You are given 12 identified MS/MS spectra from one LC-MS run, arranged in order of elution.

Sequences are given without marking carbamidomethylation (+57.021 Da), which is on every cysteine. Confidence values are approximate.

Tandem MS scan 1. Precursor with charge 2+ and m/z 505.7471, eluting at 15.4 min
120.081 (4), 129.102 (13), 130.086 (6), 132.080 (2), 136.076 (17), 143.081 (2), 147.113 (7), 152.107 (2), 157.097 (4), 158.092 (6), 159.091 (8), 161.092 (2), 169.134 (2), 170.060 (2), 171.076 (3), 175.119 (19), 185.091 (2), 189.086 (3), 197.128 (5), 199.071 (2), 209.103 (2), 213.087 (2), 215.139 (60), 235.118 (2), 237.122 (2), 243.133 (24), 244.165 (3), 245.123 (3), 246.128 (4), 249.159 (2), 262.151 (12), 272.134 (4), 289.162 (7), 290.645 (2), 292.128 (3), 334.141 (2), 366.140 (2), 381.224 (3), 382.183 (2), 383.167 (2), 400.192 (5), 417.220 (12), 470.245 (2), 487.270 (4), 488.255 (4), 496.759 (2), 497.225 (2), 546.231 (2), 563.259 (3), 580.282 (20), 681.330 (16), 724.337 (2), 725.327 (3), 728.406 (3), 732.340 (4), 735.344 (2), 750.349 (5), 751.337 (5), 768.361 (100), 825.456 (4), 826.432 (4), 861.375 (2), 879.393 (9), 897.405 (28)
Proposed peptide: LESTYQNR - 99%
Error: -3.2 ppm; Share of listed intensity explained: 71%; Source protein: Protein phosphatase Slingshot homolog 2 (Ssh2, Q5SW75); Taxon: Mus musculus; Order taken from the database: none
Annotated peaks:
* 768.361 = y6
* 215.139 = a2
* 897.405 = y7
* 243.133 = b2
* 580.282 = y4
* 175.119 = y1
* 136.076 = Imm-Y
* 681.330 = y5
* 417.220 = y3
* 879.393 = y7-H2O
* 289.162 = y2
* 158.092 = y1-NH3
* 751.337 = y6-NH3
* 400.192 = y3-NH3
* 750.349 = y6-H2O
* 272.134 = y2-NH3
* 292.128 = int(YQ)
* 563.259 = y4-NH3
* 171.076 = int(ST-H2O)
* 189.086 = int(ST)
* 161.092 = int(ST-CO)
* 290.645 = y4^2

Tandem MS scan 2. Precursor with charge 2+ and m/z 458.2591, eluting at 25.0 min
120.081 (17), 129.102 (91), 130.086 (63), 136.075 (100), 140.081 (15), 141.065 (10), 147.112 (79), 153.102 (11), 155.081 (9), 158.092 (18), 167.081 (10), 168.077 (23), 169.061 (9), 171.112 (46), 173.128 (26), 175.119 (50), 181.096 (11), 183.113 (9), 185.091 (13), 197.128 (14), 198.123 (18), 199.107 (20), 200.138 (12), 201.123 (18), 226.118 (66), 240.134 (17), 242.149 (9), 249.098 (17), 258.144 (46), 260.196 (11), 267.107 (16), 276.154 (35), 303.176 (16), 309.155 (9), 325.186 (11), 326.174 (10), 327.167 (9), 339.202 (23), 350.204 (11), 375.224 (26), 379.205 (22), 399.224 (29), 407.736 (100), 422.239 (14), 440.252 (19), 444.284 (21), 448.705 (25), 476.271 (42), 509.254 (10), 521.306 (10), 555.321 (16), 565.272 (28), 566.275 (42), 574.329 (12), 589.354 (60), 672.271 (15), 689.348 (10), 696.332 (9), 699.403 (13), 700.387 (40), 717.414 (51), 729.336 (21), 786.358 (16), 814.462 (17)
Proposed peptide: TPQLTVEK - 99%
Error: -4.0 ppm; Share of listed intensity explained: 60%; Source protein: Neuroblastoma amplified sequence (Nbas, E9Q411); Taxon: Mus musculus; Order taken from the database: none
Annotated peaks:
* 407.736 = y7^2
* 129.102 = y1-H2O
* 147.112 = y1
* 226.118 = int(PQ)
* 130.086 = y1-NH3
* 589.354 = y5
* 717.414 = y6
* 171.112 = a2
* 258.144 = y2-H2O
* 476.271 = y4
* 700.387 = y6-NH3
* 276.154 = y2
* 399.224 = y7-NH3^2
* 173.128 = int(TV-CO)
* 375.224 = y3
* 339.202 = int(PQL)
* 199.107 = b2
* 440.252 = b4
* 198.123 = int(PQ-CO)
* 201.123 = int(TV)
* 814.462 = y7
* 422.239 = b4-H2O
* 699.403 = y6-H2O
* 350.204 = y6-H2O^2
* 181.096 = b2-H2O
* 183.113 = int(TV-H2O)
* 242.149 = int(QL)
* 327.167 = b3
* 309.155 = b3-H2O

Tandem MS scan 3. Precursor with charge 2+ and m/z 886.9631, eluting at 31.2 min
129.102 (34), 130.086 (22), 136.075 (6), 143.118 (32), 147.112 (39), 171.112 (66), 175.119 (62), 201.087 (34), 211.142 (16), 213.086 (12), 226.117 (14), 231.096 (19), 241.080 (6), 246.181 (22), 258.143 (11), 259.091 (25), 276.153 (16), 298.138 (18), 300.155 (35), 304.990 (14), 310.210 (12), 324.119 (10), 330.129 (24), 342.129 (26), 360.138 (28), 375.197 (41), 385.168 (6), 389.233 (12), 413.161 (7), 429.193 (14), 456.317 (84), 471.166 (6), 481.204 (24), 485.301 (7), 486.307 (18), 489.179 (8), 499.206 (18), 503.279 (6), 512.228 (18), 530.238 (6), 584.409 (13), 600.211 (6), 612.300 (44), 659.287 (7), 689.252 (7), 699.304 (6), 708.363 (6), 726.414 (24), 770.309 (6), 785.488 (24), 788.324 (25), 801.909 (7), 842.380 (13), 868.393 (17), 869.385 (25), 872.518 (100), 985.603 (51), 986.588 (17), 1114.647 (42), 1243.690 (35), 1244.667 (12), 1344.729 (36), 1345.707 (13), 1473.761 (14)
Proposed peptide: VAEETEEISSNKPLVK - 99%
Error: -4.9 ppm; Share of listed intensity explained: 66%; Source protein: Craniofacial development protein 1 (Cfdp1, O88271); Taxon: Mus musculus; Order taken from the database: V1-A2, S10-N11, P13-L14
Annotated peaks:
* 872.518 = y8
* 456.317 = y4
* 171.112 = b2
* 985.603 = y9
* 1114.647 = y10
* 147.112 = y1
* 1344.729 = y12
* 1243.690 = y11
* 300.155 = b3
* 201.087 = int(AE)
* 129.102 = y1-H2O
* 143.118 = a2
* 360.138 = int(EET)
* 342.129 = int(EET-H2O)
* 259.091 = int(EE)
* 788.324 = b7
* 785.488 = y7
* 330.129 = int(AEE)
* 246.181 = y2
* 130.086 = y1-NH3
* 231.096 = int(ET)
* 512.228 = b5-H2O
* 211.142 = int(PL)
* 1473.761 = y13
* 429.193 = b4
* 584.409 = y5
* 310.210 = int(PLV)
* 213.086 = int(ET-H2O)
* 489.179 = int(EETE)
* 801.909 = y14^2
* 659.287 = b6
* 770.309 = b7-H2O
* 530.238 = b5
* 241.080 = int(EE-H2O)

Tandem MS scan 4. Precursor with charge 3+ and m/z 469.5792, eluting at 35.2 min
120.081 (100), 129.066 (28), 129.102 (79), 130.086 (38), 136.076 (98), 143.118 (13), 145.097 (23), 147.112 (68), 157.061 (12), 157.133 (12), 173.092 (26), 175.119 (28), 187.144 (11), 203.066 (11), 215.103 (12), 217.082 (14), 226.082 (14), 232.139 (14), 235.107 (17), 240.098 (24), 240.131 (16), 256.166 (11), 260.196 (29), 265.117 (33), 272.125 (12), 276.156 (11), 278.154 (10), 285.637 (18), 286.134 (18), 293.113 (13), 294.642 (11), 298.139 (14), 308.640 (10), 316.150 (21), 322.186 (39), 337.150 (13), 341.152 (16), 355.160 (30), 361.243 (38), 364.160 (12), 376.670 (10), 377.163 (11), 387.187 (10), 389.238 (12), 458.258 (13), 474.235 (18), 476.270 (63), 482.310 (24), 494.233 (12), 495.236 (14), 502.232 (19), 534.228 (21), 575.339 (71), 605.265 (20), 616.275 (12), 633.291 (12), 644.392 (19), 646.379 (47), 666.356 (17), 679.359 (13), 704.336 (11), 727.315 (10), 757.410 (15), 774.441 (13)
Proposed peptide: QKDFNQAVDTLK - 99%
Error: -3.1 ppm; Share of listed intensity explained: 48%; Source protein: Intraflagellar transport protein 88 homolog (Ift88, Q61371); Taxon: Mus musculus; Order taken from the database: Q1-N5
Annotated peaks:
* 120.081 = b2-H2O^2
* 129.102 = y1-H2O
* 575.339 = y5
* 147.112 = y1
* 476.270 = y4
* 646.379 = y6
* 361.243 = y3
* 130.086 = y1-NH3
* 355.160 = b3-NH3
* 260.196 = y2
* 316.150 = int(VDT)
* 502.232 = b4-NH3
* 240.131 = b2-NH3
* 757.410 = y7-NH3
* 298.139 = int(VDT-H2O)
* 458.258 = y4-H2O
* 774.441 = y7
* 616.275 = b5-NH3
* 633.291 = b5
* 308.640 = b5-NH3^2
* 387.187 = int(AVDT)

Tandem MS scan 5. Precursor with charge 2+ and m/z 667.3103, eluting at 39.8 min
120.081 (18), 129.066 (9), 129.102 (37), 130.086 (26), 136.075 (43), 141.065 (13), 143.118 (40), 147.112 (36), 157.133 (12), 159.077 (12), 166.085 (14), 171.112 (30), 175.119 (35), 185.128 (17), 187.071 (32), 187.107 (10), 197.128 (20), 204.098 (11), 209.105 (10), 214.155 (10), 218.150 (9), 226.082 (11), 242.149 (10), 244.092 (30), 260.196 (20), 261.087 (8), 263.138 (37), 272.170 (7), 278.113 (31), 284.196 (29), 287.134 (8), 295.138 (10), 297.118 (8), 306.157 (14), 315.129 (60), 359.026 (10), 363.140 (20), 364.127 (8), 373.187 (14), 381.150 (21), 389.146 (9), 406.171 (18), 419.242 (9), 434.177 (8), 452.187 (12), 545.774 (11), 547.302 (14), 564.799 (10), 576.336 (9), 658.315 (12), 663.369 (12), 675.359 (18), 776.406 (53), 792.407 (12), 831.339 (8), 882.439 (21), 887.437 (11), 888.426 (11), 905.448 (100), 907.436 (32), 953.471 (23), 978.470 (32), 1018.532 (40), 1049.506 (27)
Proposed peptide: ENHATFMNELK - 99%
Error: -5.4 ppm; Share of listed intensity explained: 24%; Order taken from the database: E1-N2, T5-M7, N8-E9
Annotated peaks:
* 129.102 = y1-H2O
* 147.112 = y1
* 244.092 = b2
* 130.086 = y1-NH3
* 953.471 = y8
* 381.150 = b3
* 882.439 = y7
* 260.196 = y2
* 363.140 = b3-H2O
* 120.081 = Imm-F
* 452.187 = b4
* 226.082 = b2-H2O
* 545.774 = y9^2
* 831.339 = b7
* 434.177 = b4-H2O
* 364.127 = b3-NH3
Probable co-eluting peptide: ADQIETQQLMR (2+), giving y1 175.119, b2 187.071, y2 306.157, b3 315.129, y3 419.242, y4 547.302, y5 675.359, y6 776.406, y7 905.448, y8 1018.532

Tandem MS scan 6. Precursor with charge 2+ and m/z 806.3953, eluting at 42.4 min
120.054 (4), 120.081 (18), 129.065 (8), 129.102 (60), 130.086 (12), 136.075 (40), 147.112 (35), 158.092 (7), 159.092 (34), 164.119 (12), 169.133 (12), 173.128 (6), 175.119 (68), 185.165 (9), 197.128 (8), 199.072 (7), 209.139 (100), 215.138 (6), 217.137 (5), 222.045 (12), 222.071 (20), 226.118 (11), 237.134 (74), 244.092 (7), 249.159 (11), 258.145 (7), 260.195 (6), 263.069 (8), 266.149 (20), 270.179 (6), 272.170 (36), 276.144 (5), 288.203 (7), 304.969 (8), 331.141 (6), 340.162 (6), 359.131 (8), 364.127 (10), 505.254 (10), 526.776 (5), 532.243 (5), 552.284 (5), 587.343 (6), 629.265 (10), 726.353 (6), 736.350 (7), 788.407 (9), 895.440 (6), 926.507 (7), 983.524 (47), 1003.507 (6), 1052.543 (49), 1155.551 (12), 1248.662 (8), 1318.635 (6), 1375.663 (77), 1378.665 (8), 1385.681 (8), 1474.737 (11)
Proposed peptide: HVGYGDGPGGQLLGER - 90%
Error: -2.5 ppm; Share of listed intensity explained: 45%; Source protein: Serine/threonine-protein kinase Nek3 (Nek3, Q9R0A5); Taxon: Mus musculus; Order taken from the database: Y4-D6, P8-Q11, L12-E15
Annotated peaks:
* 209.139 = a2
* 1375.663 = y14
* 237.134 = b2
* 175.119 = y1
* 983.524 = y10
* 136.075 = Imm-Y
* 1474.737 = y15
* 629.265 = b6
* 926.507 = y9
* 158.092 = y1-NH3
* 340.162 = int(PGGQ)
* 1318.635 = y13
* 587.343 = y5
* 276.144 = b3-H2O

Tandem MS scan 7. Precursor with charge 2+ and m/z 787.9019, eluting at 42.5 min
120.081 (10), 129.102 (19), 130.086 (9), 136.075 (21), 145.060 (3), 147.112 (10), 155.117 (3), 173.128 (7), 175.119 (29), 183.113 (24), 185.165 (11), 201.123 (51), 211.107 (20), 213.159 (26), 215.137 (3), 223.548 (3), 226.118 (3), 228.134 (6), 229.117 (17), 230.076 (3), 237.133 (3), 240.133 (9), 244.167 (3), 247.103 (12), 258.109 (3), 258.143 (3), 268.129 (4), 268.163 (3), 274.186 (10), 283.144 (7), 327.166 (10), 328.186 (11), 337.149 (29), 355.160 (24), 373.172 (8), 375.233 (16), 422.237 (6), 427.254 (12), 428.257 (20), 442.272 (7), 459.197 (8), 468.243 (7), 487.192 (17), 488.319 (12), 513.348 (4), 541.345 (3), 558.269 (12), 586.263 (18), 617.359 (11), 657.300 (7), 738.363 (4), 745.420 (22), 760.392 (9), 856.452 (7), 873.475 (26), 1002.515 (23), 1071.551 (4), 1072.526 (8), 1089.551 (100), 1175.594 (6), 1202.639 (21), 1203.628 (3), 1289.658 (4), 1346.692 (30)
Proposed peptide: EVGSISEQQELTVR - 99%
Error: -3.5 ppm; Share of listed intensity explained: 55%; Source protein: Golgin subfamily A member 4 (Golga4, Q91VW5); Taxon: Mus musculus; Order taken from the database: E1-V2
Annotated peaks:
* 1089.551 = y9
* 201.123 = a2
* 1346.692 = y12
* 175.119 = y1
* 873.475 = y7
* 355.160 = b4-H2O
* 1002.515 = y8
* 745.420 = y6
* 1202.639 = y10
* 211.107 = b2-H2O
* 229.117 = b2
* 375.233 = y3
* 488.319 = y4
* 617.359 = y5
* 274.186 = y2
* 373.172 = b4
* 1072.526 = y9-NH3
* 856.452 = y7-NH3
* 468.243 = b5-H2O
* 1071.551 = y9-H2O
* 1289.658 = y11
* 268.129 = b3-H2O
* 215.137 = int(LT)
* 145.060 = int(GS)
* 258.109 = int(EQ)
* 258.143 = a3

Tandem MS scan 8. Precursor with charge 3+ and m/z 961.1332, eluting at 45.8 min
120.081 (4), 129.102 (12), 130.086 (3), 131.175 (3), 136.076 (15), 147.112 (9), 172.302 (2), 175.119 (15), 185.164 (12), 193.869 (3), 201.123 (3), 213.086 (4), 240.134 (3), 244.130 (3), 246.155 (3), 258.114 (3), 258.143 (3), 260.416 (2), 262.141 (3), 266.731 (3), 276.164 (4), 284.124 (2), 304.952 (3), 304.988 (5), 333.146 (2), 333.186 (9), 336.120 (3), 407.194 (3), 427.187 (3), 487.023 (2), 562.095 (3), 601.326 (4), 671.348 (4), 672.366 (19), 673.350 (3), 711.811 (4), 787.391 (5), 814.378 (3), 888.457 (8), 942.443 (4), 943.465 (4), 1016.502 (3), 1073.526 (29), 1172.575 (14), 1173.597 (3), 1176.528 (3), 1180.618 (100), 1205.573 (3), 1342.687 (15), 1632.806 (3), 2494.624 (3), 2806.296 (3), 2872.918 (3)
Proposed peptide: ETAEQDRPSPNNTVGLVGQTDAPEVTR - 90%
Error: -2.5 ppm; Share of listed intensity explained: 35%; Source protein: Integrator complex subunit 2 (Ints2, Q80UK8); Taxon: Mus musculus; Order taken from the database: E1-V14, G15-L16, P23-V25
Annotated peaks:
* 1073.526 = y10
* 672.366 = y6
* 175.119 = y1
* 1342.687 = y13
* 1172.575 = y11
* 888.457 = y8
* 787.391 = y7
* 276.164 = y2
* 601.326 = y5
* 711.811 = b13-H2O^2
* 213.086 = b2-H2O
* 240.134 = int(TVG-H2O)
* 1016.502 = y9
* 244.130 = y4-NH3^2
* 258.143 = int(TVG)
* 284.124 = b3-H2O

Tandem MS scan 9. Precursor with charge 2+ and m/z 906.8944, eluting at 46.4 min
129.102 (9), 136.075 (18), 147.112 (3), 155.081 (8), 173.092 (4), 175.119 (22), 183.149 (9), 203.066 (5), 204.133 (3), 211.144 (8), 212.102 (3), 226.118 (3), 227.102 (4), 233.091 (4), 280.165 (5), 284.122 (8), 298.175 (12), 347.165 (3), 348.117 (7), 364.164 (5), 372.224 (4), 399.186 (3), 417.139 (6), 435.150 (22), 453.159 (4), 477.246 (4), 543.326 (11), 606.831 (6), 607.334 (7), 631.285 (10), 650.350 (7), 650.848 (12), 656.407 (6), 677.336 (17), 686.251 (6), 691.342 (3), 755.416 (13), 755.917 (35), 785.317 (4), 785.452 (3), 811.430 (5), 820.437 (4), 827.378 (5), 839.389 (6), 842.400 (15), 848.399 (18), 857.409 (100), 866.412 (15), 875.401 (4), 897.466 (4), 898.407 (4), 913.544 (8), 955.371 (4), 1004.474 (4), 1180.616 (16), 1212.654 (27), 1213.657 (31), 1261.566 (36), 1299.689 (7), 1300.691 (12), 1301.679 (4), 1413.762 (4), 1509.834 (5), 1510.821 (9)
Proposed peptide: DSYSVPCGQQDVLCGK - 99%
Error: -4.2 ppm; Share of listed intensity explained: 20%; Source protein: Disintegrin and metalloproteinase domain-containing protein 18 (Adam18, Q9R157); Taxon: Mus musculus; Order taken from the database: D1-S2, Y3-S4, P6-C7, G8-Q10, D11-V12
Annotated peaks:
* 1261.566 = y11
* 435.150 = b4-H2O
* 136.075 = Imm-Y
* 631.285 = y11^2
* 129.102 = y1-H2O
* 348.117 = b3-H2O
* 364.164 = y3
* 203.066 = b2
* 1004.474 = y9
* 453.159 = b4
* 477.246 = y4
* 147.112 = y1
* 691.342 = y6
* 204.133 = y2
Probable co-eluting peptide: ATEPLSPSDKELPLASR (2+), giving b2 173.092, y1 175.119, b4 399.186, y5 543.326, y6 656.407, y7 785.452, b9 898.407, y8 913.544, y11 1212.654, y12 1299.689

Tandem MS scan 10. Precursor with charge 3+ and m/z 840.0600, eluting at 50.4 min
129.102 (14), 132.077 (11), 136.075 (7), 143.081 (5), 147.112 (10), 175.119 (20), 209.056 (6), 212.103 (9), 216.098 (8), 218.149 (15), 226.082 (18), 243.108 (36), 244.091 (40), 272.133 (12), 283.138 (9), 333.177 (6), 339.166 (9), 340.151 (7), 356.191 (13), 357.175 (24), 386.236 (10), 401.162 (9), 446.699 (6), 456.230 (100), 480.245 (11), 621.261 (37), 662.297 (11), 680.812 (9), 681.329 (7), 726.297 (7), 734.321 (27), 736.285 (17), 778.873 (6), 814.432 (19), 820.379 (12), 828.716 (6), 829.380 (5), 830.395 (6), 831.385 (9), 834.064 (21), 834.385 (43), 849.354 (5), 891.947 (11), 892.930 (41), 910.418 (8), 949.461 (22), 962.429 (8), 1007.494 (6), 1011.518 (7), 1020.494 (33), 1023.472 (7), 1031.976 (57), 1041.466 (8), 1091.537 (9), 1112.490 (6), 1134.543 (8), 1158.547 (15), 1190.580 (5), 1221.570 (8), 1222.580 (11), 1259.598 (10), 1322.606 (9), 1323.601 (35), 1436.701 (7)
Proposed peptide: RDSFDDRGPSLNPVLDYDHGSR - 90%
Error: -2.0 ppm; Share of listed intensity explained: 48%; Order taken from the database: R1-D2, S3-D5, G8-N12, P13-V14, Y17-D18, H19-S21
Annotated peaks:
* 456.230 = y4
* 1031.976 = b18^2
* 834.385 = precursor-NH3^3
* 892.930 = b16^2
* 621.261 = b5
* 734.321 = y6
* 949.461 = y17^2
* 834.064 = precursor-H2O^3
* 175.119 = y1
* 736.285 = b6
* 1158.547 = y10
* 272.133 = b2
* 891.947 = y16^2
* 680.812 = b12^2
* 212.103 = int(NP)
* 962.429 = y8
* 1023.472 = b18-NH3^2
* 136.075 = Imm-Y
* 446.699 = b7^2
* 778.873 = b14^2
* 849.354 = y7

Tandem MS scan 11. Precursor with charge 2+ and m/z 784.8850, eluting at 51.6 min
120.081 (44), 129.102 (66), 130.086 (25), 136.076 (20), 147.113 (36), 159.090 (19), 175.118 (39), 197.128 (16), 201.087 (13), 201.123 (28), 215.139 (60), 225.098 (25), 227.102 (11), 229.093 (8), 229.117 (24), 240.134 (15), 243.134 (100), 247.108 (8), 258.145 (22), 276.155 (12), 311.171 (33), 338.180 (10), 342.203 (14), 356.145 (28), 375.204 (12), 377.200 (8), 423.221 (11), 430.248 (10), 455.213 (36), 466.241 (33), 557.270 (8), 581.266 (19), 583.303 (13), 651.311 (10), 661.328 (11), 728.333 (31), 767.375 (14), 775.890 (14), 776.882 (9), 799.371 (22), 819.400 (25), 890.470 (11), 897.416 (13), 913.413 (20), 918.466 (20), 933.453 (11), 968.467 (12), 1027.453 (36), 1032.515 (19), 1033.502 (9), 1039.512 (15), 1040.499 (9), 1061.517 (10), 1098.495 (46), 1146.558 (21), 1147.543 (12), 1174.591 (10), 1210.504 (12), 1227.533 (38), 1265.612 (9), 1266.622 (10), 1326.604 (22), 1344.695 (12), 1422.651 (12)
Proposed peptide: LRDFESAVNNFEK - 98%
Error: -4.9 ppm; Share of listed intensity explained: 29%; Source protein: Outer dynein arm-docking complex subunit 4 (Odad4, Q9D4B2); Taxon: Mus musculus; Order taken from the database: R2-E5, S6-A7
Annotated peaks:
* 129.102 = y1-H2O
* 120.081 = Imm-F
* 147.113 = y1
* 728.333 = y12^2
* 130.086 = y1-NH3
* 819.400 = b7
* 258.145 = y2-H2O
* 1146.558 = b10
* 918.466 = b8
* 1032.515 = b9
* 775.890 = precursor-H2O^2
* 1422.651 = b12
* 276.155 = y2
* 423.221 = y3
* 890.470 = a8
* 661.328 = b5
* 651.311 = y5

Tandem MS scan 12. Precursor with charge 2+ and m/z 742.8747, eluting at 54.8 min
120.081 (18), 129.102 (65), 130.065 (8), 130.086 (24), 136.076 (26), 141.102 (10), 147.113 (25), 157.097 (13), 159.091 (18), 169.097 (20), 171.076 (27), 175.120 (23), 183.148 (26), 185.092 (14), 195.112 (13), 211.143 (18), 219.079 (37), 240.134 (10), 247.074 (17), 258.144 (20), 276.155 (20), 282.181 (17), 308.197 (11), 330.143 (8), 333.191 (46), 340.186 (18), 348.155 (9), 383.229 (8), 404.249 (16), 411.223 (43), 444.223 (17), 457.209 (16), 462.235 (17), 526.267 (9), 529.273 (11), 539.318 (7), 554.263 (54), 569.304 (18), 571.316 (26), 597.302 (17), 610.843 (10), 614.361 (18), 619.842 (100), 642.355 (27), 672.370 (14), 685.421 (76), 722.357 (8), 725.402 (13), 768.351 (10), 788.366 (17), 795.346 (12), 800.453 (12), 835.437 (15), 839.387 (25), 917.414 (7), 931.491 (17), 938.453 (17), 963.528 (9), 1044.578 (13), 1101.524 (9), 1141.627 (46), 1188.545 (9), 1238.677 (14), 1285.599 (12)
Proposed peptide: DMPPLMDPALKEK - 99%
Error: -4.5 ppm; Share of listed intensity explained: 49%; Source protein: Glutathione S-transferase theta-3 (Gstt3, Q99L20); Taxon: Mus musculus; Order taken from the database: D1-M2, P8-L10
Annotated peaks:
* 619.842 = y11^2
* 685.421 = y6
* 129.102 = y1-H2O
* 554.263 = b5
* 1141.627 = y10
* 219.079 = a2
* 571.316 = y10^2
* 147.113 = y1
* 130.086 = y1-NH3
* 258.144 = y2-H2O
* 276.155 = y2
* 247.074 = b2
* 931.491 = y8
* 282.181 = int(PAL)
* 457.209 = int(PLMD)
* 404.249 = y3
* 1238.677 = y11
* 1044.578 = y9
* 800.453 = y7
* 308.197 = int(PPL)
* 610.843 = y11-H2O^2
* 526.267 = a5
* 539.318 = int(PALKE)

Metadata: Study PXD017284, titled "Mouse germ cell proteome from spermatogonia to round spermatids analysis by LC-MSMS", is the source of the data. The biological source of the sample is Mus musculus. Cleavage enzyme: trypsin. Instrument: Q Exactive HF (fragmentation by HCD).